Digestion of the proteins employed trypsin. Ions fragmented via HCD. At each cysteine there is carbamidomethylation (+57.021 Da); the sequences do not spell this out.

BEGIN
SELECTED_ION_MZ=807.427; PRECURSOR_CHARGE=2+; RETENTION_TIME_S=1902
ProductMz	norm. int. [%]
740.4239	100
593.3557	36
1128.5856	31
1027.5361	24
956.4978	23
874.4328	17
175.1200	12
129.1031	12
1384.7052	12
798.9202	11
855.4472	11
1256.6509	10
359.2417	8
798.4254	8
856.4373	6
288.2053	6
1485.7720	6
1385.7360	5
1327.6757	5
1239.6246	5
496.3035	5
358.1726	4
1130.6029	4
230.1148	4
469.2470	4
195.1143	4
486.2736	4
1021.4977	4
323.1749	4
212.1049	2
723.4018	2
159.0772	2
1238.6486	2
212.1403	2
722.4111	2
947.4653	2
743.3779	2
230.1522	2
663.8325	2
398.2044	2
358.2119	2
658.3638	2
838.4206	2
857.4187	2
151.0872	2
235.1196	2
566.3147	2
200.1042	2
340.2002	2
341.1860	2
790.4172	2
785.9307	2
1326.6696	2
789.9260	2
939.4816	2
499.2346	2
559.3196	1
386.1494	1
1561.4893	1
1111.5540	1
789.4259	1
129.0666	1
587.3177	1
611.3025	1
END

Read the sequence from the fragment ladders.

The precursor sits at m/z 807.427 with charge 2+, so the neutral mass is 1612.839 Da.

y series, reading in from the C-terminus, initial value water plus a proton (19.018):
y1 175.1200: +156.1022 = R
y2 288.2053: +113.0853 = L/I
y3 359.2417: +71.0364 = A
y4 496.3035: +137.0618 = H
y5 593.3557: +97.0522 = P
y6 740.4239: +147.0682 = F
y7 855.4472: +115.0233 = D
y8 956.4978: +101.0506 = T
y9 1027.5361: +71.0383 = A
y10 1128.5856: +101.0495 = T
y11 1256.6509: +128.0653 = Q
y12 1327.6757: +71.0248 = A
y13 1384.7052: +57.0295 = G
y14 1485.7720: +101.0668 = T
MH+ exceeds the last y ion by 128.07, corresponding to K

b series, read from the N-terminus, beginning at a proton (1.007):
b2 230.1522: +229.1449 = perhaps K + T (order unknown)
b? 358.2119: +128.0597 = perhaps Q, or A + G (order unknown)
b? 486.2736: +128.0617 = Q
b? 587.3177: +101.0441 = T
b? 658.3638: +71.0461 = A
b? 874.4328: +216.0690 = perhaps D + T, or E + S (order unknown)
b? 1021.4977: +147.0649 = F

The peptide assignment is KTGAQTATDFPHAIR, for which the calculated mass is 1612.832 Da. Caveat: nothing in these steps tells L from I.

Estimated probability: 0.99
Peak labels:
- internal-GA, 129.0666
- internal-TG, 159.0772
- y_1, 175.1200
- internal-AQ, 200.1042
- internal-QT-H2O, 212.1049
- b_2-H2O, 212.1403
- internal-QT, 230.1148
- b_2, 230.1522
- internal-PH, 235.1196
- y_2, 288.2053
- b_4-H2O, 340.2002
- b_4-NH3, 341.1860
- internal-TGAQ, 358.1726
- b_4, 358.2119
- y_3, 359.2417
- b_5-NH3, 469.2470
- b_5, 486.2736
- y_4, 496.3035
- a_6, 559.3196
- b_6, 587.3177
- y_5, 593.3557
- b_7, 658.3638
- b_13^2, 663.8325
- y_6-NH3, 723.4018
- y_6, 740.4239
- y_14^2, 743.3779
- p-H2O^2, 798.4254
- p-NH3^2, 798.9202
- y_7-NH3, 838.4206
- y_7, 855.4472
- b_9-H2O, 856.4373
- b_9-NH3, 857.4187
- b_9, 874.4328
- y_8-NH3, 939.4816
- y_8, 956.4978
- b_10, 1021.4977
- y_9, 1027.5361
- y_10-NH3, 1111.5540
- y_10, 1128.5856
- y_11-H2O, 1238.6486
- y_11-NH3, 1239.6246
- y_11, 1256.6509
- b_13, 1326.6696
- y_12, 1327.6757
- y_13, 1384.7052
- y_14, 1485.7720